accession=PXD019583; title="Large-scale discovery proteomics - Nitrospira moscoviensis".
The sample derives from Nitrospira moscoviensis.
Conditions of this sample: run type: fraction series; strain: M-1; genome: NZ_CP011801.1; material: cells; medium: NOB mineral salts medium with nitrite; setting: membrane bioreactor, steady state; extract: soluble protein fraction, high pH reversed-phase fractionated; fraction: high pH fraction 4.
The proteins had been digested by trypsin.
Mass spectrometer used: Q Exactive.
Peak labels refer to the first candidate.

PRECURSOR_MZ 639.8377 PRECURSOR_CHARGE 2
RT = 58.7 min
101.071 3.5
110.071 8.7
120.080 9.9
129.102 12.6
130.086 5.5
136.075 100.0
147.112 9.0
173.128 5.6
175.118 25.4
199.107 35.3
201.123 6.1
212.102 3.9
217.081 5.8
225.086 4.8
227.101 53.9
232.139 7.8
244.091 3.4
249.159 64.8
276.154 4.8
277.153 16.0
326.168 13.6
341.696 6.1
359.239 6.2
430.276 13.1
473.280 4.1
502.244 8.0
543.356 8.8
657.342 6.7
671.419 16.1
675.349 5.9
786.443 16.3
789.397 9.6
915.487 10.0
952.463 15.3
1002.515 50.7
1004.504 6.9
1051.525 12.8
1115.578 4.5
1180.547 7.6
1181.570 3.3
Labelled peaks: {"101.071": "imm. Q", "136.075": "imm. Y", "173.128": "int(LS-CO)", "175.118": "y1", "201.123": "int(LS)", "217.081": "int(SE)", "244.091": "int(DQ)", "249.159": "a2", "277.153": "b2", "359.239": "y3", "430.276": "y4", "543.356": "y5", "671.419": "y6", "786.443": "y7", "915.487": "y8", "1002.515": "y9"}
ID: YLSEDQLAALR
ID confidence: 99%
Alternative assignments: none found
Modifications: none; Elemental formula: C56H91N15O19; Matched intensity: 57%; Backbone bonds with an ion: 8 of 10; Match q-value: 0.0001; Protein: Putative Universal stress protein (NITMOv2_3861, A0A0K2GH07); Protein positions: 203-213; Neutral mass: 1277.661 Da; Order not shown by the fragments: Y1-L2, A9-L10